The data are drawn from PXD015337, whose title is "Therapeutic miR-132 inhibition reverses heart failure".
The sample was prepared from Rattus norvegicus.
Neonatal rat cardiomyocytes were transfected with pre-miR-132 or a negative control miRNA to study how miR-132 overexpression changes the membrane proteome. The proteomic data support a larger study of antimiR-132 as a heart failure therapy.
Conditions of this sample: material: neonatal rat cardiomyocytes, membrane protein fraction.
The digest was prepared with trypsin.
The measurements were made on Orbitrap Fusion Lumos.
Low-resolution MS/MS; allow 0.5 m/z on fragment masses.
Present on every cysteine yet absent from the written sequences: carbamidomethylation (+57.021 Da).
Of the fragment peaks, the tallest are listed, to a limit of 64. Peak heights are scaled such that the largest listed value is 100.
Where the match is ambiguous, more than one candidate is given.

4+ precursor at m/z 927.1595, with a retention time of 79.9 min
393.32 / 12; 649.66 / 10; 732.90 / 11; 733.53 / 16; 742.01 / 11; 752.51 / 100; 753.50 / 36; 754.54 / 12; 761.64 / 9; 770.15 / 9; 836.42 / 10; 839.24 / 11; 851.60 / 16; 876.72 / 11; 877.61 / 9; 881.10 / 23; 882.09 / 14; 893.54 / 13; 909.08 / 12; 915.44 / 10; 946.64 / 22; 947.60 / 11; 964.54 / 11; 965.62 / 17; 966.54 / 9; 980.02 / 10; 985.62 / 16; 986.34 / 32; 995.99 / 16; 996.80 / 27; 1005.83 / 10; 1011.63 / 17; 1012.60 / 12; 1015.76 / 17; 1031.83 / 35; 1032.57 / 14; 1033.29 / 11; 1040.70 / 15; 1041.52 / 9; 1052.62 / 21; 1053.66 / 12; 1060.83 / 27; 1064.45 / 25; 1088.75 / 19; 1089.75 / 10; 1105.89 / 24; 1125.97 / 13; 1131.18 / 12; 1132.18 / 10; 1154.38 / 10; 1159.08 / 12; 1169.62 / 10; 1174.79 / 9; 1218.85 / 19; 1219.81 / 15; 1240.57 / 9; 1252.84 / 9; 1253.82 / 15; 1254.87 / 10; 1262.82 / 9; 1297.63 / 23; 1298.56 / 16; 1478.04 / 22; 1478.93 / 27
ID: AIMMASQSLMCGHQDVMVAGGMESMSNVPYVMSR
Chance of being right: 0.90
Mods: only the fixed ones
Precursor mass error: +0.2 ppm
Backbone bonds with an ion: 13 of 33
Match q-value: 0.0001
Organism: Rattus norvegicus
Neutral mass: 3704.609 Da
Stretches of unproven order: A1-Q7, S8-V16, S24-M25, P29-V31, M32-R34
Annotated peaks: y3 at 393.32 | b7 at 733.53 | y6 at 752.51 | y6 13C at 753.50 | y7 at 851.60 | b16^2+ at 881.10 | b17^2+ at 946.64 | y8 at 965.62 | y8 13C at 966.54 | b18^2+ at 995.99 | b19^2+ at 1031.83 | y9 at 1052.62 | y9 13C at 1053.66 | b21^2+ at 1088.75 | b22^2+ at 1154.38 | b23^2+ at 1218.85 | b28^2+ at 1478.04